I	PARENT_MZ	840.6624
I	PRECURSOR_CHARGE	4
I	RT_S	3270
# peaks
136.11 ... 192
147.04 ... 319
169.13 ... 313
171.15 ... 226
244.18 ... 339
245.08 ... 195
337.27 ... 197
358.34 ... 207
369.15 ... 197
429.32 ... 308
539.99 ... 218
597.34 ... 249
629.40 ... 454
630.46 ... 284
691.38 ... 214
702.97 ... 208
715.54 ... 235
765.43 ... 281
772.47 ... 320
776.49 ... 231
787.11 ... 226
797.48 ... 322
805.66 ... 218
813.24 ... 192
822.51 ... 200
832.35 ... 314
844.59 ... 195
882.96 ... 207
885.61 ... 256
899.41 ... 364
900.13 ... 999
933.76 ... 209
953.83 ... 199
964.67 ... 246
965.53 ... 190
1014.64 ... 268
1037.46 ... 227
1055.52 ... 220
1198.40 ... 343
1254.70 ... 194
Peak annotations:
* 147.04 = y1+
* 244.18 = y2+
* 715.54 = y7+
* 358.34 = y7++
* 772.47 = y8+
* 885.61 = y9+
* 1014.64 = y10+
* 822.51 = y17++
* 899.41 = y19++
* 1198.40 = y26++
* 629.40 = b6+
* 797.48 = b8+
Putative peptide: AEPM[Oxidation]LAPAPAPAEATGAPGEAPAPAAELGESAPSPK, carrying a sodium ion in place of a proton (+21.982 Da) at an undetermined site
How sure: very weak, 25%
Other contenders: AEP[Oxidation]MLAPAPAPAEATGAPGEAPAPAAELGESAPSPK and a sodium ion in place of a proton (+21.982 Da), position not fixed by the fragments, very weak, 10%
Positional isomers that this scan does not fully resolve.
Neutral mass: 3358.620 Da

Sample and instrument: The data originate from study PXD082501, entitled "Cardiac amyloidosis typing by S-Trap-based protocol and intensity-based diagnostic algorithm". The sample originates from Homo sapiens. Conditions of this sample: material: endomyocardial biopsy, amyloid-rich microdissected area; clinical group: cardiac amyloidosis; extract: S-Trap tryptic digest. Proteolytic enzyme: trypsin. Instrument: Orbitrap Fusion (fragmentation by HCD). MS2 resolution: low (0.5 m/z tolerance).